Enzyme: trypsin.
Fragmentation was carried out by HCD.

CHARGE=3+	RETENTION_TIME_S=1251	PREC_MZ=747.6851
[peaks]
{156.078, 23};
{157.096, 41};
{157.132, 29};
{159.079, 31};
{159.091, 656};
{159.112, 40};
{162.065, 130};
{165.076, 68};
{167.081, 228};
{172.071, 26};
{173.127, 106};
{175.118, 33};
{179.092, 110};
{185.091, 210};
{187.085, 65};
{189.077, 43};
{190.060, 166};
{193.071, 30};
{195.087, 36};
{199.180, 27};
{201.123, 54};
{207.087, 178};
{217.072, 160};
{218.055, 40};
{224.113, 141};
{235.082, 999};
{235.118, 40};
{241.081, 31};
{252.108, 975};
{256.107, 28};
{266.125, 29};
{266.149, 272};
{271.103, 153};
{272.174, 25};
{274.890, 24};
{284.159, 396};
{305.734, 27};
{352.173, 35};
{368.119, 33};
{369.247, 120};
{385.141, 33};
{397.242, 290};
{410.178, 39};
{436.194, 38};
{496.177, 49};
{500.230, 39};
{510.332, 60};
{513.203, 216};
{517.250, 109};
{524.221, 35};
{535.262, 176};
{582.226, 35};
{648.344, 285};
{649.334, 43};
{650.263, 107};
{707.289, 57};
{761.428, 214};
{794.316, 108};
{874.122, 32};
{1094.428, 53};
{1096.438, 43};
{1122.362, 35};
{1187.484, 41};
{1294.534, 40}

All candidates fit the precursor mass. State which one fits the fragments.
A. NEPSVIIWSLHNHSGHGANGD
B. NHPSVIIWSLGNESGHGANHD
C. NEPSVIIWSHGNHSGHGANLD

B = NHPSVIIWSLGNESGHGANHD.

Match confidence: secure
Peak assignments:
271.103	y2
385.141	y3
513.203	y5
650.263	y6
707.289	y7
794.316	y8
1094.428	y11
1294.534	y13
252.108	b2
436.194	b4
535.262	b5
648.344	b6
761.428	b7
368.119	y3-NH3
496.177	y5-NH3
235.082	b2-NH3
517.250	b5-H2O
224.113	a2
157.096	internal PS-CO
167.081	internal PS-H2O
172.071	internal GN
173.127	internal SL-CO
185.091	internal PS
195.087	internal GH
201.123	internal SL
235.118	internal HP
266.125	internal HGA
266.149	internal PSV-H2O
284.159	internal PSV
397.242	internal PSVI
159.091	imm(W)